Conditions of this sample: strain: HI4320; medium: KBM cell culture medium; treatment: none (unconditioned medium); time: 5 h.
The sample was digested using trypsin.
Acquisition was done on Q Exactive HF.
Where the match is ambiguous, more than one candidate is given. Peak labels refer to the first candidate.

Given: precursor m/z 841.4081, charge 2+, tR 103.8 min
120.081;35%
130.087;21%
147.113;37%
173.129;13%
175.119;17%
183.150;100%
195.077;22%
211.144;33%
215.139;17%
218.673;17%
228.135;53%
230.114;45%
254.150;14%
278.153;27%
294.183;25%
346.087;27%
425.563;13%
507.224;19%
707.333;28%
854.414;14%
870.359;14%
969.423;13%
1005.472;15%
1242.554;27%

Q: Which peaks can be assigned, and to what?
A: 147.113 = y(1) +K, 278.153 = y(2) +M, 507.224 = y(4) +ND, 707.333 = y(6) +SI, 854.414 = y(7) +F, 969.423 = y(8) +D, 1242.554 = y(11) +TAT, 230.114 = b(2) +TQ, 130.087 = y(1)-NH3, 183.150 = internal PI-CO, 211.144 = internal PI, 215.139 = internal IT, 228.135 = internal IN, 120.081 = imm. F

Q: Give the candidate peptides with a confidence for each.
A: TQPITATDFSINDMK
Match probability: 99%

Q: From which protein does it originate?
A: Amidohydrolase/metallopeptidase (PMI0287, B4EUM2, Proteus mirabilis), residues 2 to 16.

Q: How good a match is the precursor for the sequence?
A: m/z calculated: 841.4087. Resulting error: -0.7 ppm.